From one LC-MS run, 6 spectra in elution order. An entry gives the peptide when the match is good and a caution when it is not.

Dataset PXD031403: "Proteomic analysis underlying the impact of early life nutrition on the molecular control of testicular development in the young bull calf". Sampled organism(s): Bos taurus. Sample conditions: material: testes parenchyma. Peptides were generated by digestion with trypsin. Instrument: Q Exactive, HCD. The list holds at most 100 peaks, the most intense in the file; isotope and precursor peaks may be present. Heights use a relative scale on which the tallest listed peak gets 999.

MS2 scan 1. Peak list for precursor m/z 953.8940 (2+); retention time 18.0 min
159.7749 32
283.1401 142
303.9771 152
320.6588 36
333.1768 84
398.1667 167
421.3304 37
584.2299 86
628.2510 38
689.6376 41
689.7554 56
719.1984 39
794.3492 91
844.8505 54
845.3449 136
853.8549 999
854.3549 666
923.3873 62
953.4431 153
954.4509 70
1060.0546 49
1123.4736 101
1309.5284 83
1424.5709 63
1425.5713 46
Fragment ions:
333.18: y3
794.35: y8
923.39: y9
1123.47: y11
1309.53: y13
1424.57: y14
853.85: y17++
844.85: y17-H2O++
845.34: y17-NH3++
283.14: internal-PGQ
398.17: internal-PGQD
584.23: internal-PGQDGE
854.35: y17++ iso1
1425.57: y14 iso1
Match: EAPGQDGEAEEGTTSDGEK
ID confidence: 0.90
Lower-ranked matches: none
Elemental formula: C74H115N21O38
Precursor error: +1.2 ppm

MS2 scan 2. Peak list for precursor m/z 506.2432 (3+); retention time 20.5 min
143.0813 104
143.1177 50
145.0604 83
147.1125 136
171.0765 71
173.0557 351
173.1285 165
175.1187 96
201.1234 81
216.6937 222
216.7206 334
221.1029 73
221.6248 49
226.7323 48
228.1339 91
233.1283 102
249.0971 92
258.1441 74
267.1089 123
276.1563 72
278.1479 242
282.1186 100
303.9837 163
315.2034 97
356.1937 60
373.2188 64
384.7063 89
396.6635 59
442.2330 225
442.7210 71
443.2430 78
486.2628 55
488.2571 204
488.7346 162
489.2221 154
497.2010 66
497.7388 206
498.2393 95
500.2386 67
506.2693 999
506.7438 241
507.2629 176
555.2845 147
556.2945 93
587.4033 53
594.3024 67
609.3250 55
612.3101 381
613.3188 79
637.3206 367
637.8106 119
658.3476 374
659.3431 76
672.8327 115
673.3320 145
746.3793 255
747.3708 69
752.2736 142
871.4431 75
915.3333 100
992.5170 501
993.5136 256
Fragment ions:
175.12: y1
442.23: y4
221.62: y4++
555.28: y5
278.15: y5++
612.31: y6
992.52: y10
637.32: y13++
672.83: y14++
173.06: b2
396.66: b9++
488.26: y10-NH3++
145.06: a2
500.24: p-H2O+++
282.12: internal-SGH
613.32: y6 iso1
673.33: y14++ iso1
993.51: y10 iso1
Match: DGASGHP(+15.99)GPIGP(+15.99)P(+15.99)GPR
ID confidence: 0.60
Lower-ranked matches: none

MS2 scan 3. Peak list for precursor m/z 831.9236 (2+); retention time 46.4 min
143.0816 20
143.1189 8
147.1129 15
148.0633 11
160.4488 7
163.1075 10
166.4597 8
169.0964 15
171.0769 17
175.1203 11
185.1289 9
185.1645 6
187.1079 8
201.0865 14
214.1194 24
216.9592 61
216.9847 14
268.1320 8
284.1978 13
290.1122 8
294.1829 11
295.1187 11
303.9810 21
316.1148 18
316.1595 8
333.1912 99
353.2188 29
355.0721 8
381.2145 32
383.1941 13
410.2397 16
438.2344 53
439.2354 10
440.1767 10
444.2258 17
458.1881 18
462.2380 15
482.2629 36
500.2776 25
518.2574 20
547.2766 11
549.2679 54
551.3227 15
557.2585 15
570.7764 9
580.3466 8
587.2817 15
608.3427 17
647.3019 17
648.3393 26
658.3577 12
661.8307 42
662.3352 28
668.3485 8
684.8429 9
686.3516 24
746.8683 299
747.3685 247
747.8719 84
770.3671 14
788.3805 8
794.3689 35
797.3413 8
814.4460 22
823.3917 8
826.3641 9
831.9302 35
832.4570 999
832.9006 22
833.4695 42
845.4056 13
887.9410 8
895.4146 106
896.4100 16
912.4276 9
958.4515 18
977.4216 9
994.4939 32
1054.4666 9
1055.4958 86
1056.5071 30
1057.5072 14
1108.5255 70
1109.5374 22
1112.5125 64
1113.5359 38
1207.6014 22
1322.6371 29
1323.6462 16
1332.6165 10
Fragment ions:
147.11: y1
547.28: y5
788.38: y8
845.41: y9
958.45: y10
1055.50: y11
1112.51: y12
1322.64: y14
661.83: y14++
746.87: y16++
438.23: b5
551.32: b6
608.34: b7
770.37: y8-H2O
1207.60: y13-H2O
143.12: a2
410.24: a5
580.35: a7
823.39: p-NH3++
268.13: internal-P(+15.99)GP
381.21: internal-LP(+15.99)GP
439.24: b5 iso1
662.34: y14++ iso1
747.37: y16++ iso1
747.87: y16++ iso2
1056.51: y11 iso1
1057.51: y11 iso2
1323.65: y14 iso1
Match: GLP(+15.99)GPLGPP(+15.99)GPSGP(+15.99)TGEK
ID confidence: 0.65
Lower-ranked matches: GLP(+15.99)GPLGPP(+15.99)GP(+15.99)SGPTGEK - 0.05
The fragments leave the site open.

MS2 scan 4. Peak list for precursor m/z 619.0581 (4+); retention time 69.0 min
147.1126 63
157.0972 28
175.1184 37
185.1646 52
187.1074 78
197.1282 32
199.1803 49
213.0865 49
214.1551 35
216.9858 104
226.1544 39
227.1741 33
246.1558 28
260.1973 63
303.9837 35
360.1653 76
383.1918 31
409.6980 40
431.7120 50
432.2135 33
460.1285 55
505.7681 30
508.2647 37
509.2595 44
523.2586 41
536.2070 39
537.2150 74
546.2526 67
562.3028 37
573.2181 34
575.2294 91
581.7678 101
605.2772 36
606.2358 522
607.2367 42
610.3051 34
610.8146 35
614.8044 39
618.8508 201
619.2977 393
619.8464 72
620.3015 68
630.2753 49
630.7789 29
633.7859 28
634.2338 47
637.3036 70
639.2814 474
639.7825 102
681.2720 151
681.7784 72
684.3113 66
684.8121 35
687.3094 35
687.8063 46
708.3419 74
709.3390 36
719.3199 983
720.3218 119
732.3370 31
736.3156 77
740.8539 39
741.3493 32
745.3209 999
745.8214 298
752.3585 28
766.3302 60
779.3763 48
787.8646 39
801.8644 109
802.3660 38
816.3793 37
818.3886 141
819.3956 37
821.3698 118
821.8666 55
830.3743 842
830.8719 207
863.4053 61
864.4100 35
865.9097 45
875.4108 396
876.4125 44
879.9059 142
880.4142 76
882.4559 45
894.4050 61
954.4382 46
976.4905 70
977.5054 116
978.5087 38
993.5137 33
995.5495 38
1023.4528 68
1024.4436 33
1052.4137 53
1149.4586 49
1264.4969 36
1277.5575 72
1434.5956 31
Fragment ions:
175.12: y1
246.16: y2
523.26: y4
637.30: y5
708.34: y6
779.38: y7
894.41: y8
1023.45: y9
605.28: y10++
633.79: y11++
684.31: y12++
740.85: y13++
993.51: b8
732.34: y13-NH3++
508.26: b4-H2O
863.41: b7-NH3
431.71: b7-H2O++
976.49: b8-NH3
214.16: a2
614.80: p-NH3++++
432.21: b7-H2O++ iso1
684.81: y12++ iso1
709.34: y6 iso1
741.35: y13++ iso1
864.41: b7-NH3 iso1
Match: QLFHPEQLITGK(+58.01)EDAANNYAR
ID confidence: 0.40
Lower-ranked matches: none

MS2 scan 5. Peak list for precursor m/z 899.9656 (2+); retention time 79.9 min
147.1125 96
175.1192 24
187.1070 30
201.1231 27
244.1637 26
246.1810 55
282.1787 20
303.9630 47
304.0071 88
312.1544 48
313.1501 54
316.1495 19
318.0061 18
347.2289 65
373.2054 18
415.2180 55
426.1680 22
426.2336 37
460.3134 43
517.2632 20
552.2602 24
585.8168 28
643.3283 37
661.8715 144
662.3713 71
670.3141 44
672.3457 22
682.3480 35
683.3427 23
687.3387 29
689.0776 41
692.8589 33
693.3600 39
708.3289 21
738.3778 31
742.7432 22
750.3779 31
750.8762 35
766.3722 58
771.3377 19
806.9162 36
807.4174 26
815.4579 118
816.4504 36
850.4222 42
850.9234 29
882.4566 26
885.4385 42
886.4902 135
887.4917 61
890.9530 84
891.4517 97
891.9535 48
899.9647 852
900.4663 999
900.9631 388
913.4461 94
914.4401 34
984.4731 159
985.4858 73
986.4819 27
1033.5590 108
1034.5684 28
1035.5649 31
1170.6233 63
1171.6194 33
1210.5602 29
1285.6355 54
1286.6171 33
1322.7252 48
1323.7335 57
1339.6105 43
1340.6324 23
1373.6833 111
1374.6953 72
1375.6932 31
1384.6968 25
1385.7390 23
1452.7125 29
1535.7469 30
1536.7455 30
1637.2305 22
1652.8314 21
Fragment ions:
147.11: y1
246.18: y2
347.23: y3
460.31: y4
815.46: y7
886.49: y8
1033.56: y9
1170.62: y10
585.82: y10++
1285.64: y11
643.33: y11++
1384.70: y12
692.86: y12++
750.38: y13++
806.92: y14++
850.42: y15++
187.11: b2
415.22: b4
766.37: b7
913.45: b8
984.47: b9
1210.56: b11
1339.61: b12
670.31: b12++
1452.71: b13
1652.83: b15
282.18: b3-H2O
1535.75: b14-H2O
1536.75: b14-NH3
738.38: a7
890.95: p-H2O++
899.96: p++
201.12: internal-SL
316.15: internal-SLD
693.36: y12++ iso1
750.88: y13++ iso1
807.42: y14++ iso1
850.92: y15++ iso1
887.49: y8 iso1
891.45: p-H2O++ iso1
891.95: p-H2O++ iso2
900.47: p++ iso1
900.96: p++ iso2
1034.57: y9 iso1
1035.56: y9 iso2
1171.62: y10 iso1
Match: VSLDVN(+0.98)HFAPEELTVK
ID confidence: 0.99
Lower-ranked matches: none
Elemental formula: C81H127N19O27
Precursor error: +1.0 ppm

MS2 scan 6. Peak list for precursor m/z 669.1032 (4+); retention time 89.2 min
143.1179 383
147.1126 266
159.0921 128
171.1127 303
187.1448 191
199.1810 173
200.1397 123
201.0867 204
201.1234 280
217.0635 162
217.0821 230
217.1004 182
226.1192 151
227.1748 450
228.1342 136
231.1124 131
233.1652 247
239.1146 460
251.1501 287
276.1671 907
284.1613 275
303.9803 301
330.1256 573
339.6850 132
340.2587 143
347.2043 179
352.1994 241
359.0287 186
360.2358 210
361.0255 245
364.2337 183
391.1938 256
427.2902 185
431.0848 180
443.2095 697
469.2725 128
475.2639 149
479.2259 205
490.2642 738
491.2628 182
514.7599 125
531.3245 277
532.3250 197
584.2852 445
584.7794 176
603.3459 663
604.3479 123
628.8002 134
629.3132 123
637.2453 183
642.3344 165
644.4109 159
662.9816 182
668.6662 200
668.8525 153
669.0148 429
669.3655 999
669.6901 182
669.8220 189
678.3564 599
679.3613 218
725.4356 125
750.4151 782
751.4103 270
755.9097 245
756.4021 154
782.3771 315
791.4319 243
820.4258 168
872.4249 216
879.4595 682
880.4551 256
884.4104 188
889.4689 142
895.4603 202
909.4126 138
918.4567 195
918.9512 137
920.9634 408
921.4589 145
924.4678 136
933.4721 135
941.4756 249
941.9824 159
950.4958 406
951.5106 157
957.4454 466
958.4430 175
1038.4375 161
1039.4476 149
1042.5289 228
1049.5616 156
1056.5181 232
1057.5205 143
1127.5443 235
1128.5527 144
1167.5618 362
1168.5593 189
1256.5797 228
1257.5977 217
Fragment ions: -
Match: no confident match